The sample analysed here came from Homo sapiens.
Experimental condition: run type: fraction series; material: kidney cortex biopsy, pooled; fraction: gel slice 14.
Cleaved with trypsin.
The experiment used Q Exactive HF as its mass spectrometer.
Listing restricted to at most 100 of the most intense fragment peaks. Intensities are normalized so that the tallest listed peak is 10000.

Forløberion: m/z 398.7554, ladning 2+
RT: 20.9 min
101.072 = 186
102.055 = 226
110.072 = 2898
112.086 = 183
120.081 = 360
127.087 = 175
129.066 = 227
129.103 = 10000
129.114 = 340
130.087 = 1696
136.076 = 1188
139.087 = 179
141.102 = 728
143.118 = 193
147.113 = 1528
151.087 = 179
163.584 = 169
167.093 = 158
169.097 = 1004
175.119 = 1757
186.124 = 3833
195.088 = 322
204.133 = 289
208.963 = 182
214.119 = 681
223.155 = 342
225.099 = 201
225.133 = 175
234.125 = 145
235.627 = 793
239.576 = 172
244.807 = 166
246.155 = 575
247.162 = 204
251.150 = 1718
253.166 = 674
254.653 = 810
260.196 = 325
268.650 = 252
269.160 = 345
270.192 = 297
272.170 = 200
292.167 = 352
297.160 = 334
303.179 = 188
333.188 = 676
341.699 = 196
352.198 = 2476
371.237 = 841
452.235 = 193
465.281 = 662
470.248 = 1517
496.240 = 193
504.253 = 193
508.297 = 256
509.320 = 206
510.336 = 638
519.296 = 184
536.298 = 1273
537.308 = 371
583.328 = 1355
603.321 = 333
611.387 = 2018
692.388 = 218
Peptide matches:
1. GKTLHIK (prob. 60%)
Measured neutral mass: 795.496 Da
Labelled peaks: 129.103 (y(1)-H2O), 186.124 (b(2)), 110.072 (imm. H), 352.198 (int. TLH), 611.387 (y(5)), 130.087 (y(1)-NH3), 147.113 (y(1)), 169.097 (b(2)-NH3), 465.281 (int. TLHI), 510.336 (y(4)), 537.308 (b(5)), 269.160 (b(5)^2), 260.196 (y(2)), 509.320 (a(5)), 247.162 (y(4)-NH3^2), 519.296 (b(5)-H2O)